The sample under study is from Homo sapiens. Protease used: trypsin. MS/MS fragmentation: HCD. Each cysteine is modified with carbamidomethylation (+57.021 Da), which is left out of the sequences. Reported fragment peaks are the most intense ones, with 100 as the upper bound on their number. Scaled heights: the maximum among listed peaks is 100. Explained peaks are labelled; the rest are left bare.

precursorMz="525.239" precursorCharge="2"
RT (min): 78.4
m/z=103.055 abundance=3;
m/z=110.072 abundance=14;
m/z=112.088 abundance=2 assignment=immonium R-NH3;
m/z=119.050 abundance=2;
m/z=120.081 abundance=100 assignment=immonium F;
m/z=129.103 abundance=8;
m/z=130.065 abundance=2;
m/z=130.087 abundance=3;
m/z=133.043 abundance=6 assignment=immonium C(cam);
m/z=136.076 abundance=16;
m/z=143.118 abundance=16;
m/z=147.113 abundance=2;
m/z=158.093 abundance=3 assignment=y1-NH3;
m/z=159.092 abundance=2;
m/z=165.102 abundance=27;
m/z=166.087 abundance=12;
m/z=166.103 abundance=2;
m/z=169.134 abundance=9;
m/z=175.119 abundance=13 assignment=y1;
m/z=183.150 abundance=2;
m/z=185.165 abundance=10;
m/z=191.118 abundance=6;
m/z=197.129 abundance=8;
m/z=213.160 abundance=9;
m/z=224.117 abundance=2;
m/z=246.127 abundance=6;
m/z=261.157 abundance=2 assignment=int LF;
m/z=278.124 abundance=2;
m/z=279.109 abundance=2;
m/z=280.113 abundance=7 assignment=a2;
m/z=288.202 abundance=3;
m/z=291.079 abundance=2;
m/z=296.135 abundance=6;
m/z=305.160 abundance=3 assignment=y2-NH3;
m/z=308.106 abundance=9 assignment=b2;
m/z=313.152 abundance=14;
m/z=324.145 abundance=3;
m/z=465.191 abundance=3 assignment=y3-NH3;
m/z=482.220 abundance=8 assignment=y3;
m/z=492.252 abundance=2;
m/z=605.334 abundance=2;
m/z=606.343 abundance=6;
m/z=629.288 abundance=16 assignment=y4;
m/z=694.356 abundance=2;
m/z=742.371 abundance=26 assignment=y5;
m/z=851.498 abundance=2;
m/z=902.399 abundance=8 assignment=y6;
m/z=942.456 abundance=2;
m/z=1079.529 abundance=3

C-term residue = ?
Arginine (R)

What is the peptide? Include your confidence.
FCLFCFR (prob. 0.99)

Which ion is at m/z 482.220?
The ion y3 gives the peak at m/z 482.220; it corresponds to the last 3 residues (CFR), charge 1+.